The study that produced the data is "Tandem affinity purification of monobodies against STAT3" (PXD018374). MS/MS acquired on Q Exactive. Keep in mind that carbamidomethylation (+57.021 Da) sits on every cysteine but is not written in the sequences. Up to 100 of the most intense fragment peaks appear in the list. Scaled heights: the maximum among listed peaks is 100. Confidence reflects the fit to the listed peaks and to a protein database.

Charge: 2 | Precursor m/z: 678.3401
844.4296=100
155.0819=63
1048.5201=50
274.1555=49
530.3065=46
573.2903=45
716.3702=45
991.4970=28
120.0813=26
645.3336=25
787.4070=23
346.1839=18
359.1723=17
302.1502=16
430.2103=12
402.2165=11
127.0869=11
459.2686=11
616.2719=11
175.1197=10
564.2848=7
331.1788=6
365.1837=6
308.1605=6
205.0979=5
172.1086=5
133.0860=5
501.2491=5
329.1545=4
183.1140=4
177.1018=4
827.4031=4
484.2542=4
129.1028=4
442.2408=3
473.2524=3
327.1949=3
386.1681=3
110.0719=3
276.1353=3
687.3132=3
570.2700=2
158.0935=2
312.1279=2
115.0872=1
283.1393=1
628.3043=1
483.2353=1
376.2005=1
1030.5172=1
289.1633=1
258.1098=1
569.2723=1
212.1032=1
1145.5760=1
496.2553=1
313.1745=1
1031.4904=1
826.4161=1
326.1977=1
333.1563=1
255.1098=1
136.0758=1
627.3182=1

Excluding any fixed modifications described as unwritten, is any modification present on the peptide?
Yes, namely cyclisation to pyroglutamate on the N-terminus.

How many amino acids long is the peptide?
Number of residues: 14.

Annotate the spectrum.
y1 +R (175.1197), y2 +N (289.1633), y3 +G (346.1839), y4 +L (459.2686), y5 +A (530.3065), y6 +D (645.3336), y7 +A (716.3702), y8 +A (787.4070), y9 +G (844.4296), y10 +F (991.4970), y10++ (496.2553), y11 +G (1048.5201), y12 +P (1145.5760), y12++ (573.2903), b3 +[-17.0265]-QVP (308.1605), b4 +G (365.1837), b6 +FG (569.2723), y1-NH3 (158.0935), y3-NH3 (329.1545), y4-NH3 (442.2408), y6-H2O (627.3182), y6-NH3 (628.3043), y9-H2O (826.4161), y9-NH3 (827.4031), y11-H2O (1030.5172), y11-NH3 (1031.4904), y12-H2O++ (564.2848), a2 (183.1140), int(PG-CO) (127.0869), int(PG) (155.0819), int(GF-CO) (177.1018), int(GF) (205.0979), int(AAD) (258.1098), int(FGA) (276.1353), int(PGF) (302.1502), int(GFGA) (333.1563), int(PGFG) (359.1723), int(PGFGA) (430.2103), int(PGFGAA) (501.2491), immonium F (120.0813)

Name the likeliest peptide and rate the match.
[-17.0265]-QVPGFGAADALGNR - almost certain, 99%

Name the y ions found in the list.
y1, y2, y3, y4, y5, y6, y7, y8, y9, y10, y11 and y12.